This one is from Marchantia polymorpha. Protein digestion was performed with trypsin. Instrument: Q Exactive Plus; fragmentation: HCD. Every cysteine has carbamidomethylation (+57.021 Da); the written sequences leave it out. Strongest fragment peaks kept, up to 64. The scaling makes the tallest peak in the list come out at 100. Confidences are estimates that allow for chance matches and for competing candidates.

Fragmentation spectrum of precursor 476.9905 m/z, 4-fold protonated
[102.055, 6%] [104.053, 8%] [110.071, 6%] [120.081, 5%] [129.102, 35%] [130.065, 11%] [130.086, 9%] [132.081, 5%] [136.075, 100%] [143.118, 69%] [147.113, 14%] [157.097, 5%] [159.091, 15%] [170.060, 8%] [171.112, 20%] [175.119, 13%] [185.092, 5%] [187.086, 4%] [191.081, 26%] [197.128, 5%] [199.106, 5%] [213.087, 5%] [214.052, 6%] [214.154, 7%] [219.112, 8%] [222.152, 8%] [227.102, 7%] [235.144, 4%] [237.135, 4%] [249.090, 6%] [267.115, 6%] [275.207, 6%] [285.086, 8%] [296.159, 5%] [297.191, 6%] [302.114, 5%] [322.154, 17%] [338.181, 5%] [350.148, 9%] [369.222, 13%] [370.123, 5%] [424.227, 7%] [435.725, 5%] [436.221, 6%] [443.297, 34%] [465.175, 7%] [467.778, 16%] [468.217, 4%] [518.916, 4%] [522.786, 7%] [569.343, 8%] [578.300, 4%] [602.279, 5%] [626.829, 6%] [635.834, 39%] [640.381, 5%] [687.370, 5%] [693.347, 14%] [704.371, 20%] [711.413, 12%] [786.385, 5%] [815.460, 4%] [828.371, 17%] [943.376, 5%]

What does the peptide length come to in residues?
16 residues in total.

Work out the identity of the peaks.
[(147.113, "y1"), (275.207, "y2"), (443.297, "y4"), (222.152, "y4²⁺"), (687.370, "y6"), (815.460, "y7"), (522.786, "y9²⁺"), (635.834, "y11²⁺"), (424.227, "y11³⁺"), (693.347, "y12²⁺"), (786.385, "y13²⁺"), (171.112, "b2"), (129.102, "y1-H2O"), (130.086, "y1-NH3"), (578.300, "y10-H2O²⁺"), (626.829, "y11-H2O²⁺"), (143.118, "a2"), (185.092, "int(DP-CO)"), (199.106, "int(PE-CO)"), (213.087, "int(DP)"), (227.102, "int(PE)"), (297.191, "int(PAK)"), (302.114, "int(WD)"), (322.154, "int(YW-CO)"), (350.148, "int(YW)"), (465.175, "int(YWD)"), (102.055, "Imm-E"), (136.075, "Imm-Y"), (159.091, "Imm-W")]

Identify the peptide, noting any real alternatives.
AVYWDPETQKEDPAKK
Probability correct: 99%
Also possible: n/a

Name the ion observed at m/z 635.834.
m/z 635.834 is assigned as y11²⁺, that is, the last 11 residues (PETQKEDPAKK), charge 2+.

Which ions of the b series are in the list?
b2.